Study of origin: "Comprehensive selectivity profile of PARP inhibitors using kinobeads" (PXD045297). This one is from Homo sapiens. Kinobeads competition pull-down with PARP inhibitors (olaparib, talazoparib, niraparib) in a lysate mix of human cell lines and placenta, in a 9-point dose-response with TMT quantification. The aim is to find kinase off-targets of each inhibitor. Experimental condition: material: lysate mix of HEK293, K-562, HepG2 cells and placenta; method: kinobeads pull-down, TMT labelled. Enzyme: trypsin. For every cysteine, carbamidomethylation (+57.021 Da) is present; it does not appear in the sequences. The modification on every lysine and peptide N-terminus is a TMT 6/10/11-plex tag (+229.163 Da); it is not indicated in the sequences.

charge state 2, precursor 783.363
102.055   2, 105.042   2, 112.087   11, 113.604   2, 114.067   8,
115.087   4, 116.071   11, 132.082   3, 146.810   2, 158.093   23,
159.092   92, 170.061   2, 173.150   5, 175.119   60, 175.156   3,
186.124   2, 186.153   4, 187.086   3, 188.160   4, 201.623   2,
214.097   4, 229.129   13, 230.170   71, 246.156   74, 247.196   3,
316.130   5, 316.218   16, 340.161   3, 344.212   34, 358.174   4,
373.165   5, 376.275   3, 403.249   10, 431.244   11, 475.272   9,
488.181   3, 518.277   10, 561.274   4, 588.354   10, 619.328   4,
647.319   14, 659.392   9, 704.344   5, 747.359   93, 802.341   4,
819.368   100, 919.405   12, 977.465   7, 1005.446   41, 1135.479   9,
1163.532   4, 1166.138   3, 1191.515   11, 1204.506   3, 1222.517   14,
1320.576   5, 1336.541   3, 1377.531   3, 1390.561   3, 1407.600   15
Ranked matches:
- NSSEGDWWEAR: 0.99
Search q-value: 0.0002; Source protein: Tyrosine-protein kinase Fyn (FYN, P06241); Species: Homo sapiens; Cleavage: one end was not made by the enzyme; Stretches of unproven order: none
Labelled peaks: imm(E) 102.06; imm(R-NH3) 112.09; y1-NH3 158.09; imm(W) 159.09; y1 175.12; y2-NH3 229.13; tag ion 230.17; y2 246.16; internal WE 316.13; a1 316.22; b1 344.21; y3-NH3 358.17; internal WW 373.17; a2 403.25; b2 431.24; internal EGDW 488.18; b3 518.28; y4 561.27; a4 619.33; b4 647.32; b5 704.34; y5 747.36; b6-NH3 802.34; b6 819.37; y7 919.41; b7 1005.45; y9 1135.48; a8 1163.53; b8 1191.52; y10-H2O 1204.51; y10 1222.52; b9 1320.58